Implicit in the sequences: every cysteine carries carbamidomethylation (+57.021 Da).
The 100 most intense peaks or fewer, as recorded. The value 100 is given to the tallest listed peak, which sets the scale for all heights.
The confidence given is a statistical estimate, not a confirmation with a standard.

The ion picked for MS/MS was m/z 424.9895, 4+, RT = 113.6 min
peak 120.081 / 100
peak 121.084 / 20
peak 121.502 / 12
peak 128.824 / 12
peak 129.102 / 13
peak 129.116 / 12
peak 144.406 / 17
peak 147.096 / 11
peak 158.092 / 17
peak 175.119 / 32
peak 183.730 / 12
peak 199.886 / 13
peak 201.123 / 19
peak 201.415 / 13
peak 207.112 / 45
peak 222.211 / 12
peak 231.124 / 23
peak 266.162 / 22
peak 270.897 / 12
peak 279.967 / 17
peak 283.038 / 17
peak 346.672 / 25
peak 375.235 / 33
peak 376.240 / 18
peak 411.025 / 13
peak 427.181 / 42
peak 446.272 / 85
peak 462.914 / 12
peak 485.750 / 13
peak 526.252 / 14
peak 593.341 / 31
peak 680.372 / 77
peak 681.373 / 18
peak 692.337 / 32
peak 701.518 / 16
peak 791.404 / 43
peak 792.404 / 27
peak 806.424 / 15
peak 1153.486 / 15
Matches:
  KHPDVDVLISFASLR [high, 99%]
Mods: none; Molecular formula: C77H125N21O22; Calculated monoisotopic mass: 1695.9308 Da; Mass error: -1.1 ppm; Matched intensity: 67%; Bond coverage: 8 of 14; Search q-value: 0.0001; Neutral mass: 1695.929 Da
Ions assigned:
175.12 y1+
375.24 y3+
446.27 y4+
593.34 y5+
680.37 y6+
266.16 b2+
692.34 b6+
346.67 b6++
791.40 b7+
158.09 y1-NH3+
201.12 internal-IS
427.18 internal-PDVD
526.25 internal-PDVDV
120.08 immonium F
121.08 immonium F iso1
376.24 y3+ iso1
681.37 y6+ iso1
792.40 b7+ iso1

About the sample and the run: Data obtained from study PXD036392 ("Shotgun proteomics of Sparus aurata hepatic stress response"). organism=Sparus aurata. Sample conditions: material: liver; trial: overcrowding; time: 54 days. Protease: trypsin. MS used: Q Exactive.